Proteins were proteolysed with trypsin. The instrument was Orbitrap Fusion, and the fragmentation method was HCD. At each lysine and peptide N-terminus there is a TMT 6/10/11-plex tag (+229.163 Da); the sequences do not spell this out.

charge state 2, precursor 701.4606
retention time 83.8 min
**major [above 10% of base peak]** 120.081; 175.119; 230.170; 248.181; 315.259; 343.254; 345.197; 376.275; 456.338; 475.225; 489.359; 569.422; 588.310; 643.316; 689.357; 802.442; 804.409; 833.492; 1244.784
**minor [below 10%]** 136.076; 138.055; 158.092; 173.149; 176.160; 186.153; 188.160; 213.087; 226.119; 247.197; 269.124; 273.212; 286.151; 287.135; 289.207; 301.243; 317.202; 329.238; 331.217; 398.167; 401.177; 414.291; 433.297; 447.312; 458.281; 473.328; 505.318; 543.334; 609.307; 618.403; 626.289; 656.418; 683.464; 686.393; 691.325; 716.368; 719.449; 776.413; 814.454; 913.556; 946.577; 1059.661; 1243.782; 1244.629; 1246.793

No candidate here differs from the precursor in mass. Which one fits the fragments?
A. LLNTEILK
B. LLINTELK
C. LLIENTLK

B (LLINTELK). The b and y ion matches total 7 for A, 12 for B and 9 for C.

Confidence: confident, 99%
Peak identities: 230.170 intact tag; 315.259 a1+; 343.254 b1+; 376.275 y1+; 456.338 b2+; 489.359 y2+; 569.422 b3+; 618.403 y3+; 683.464 b4+; 719.449 y4+; 833.492 y5+; 913.556 b6+; 946.577 y6+; 1059.661 y7+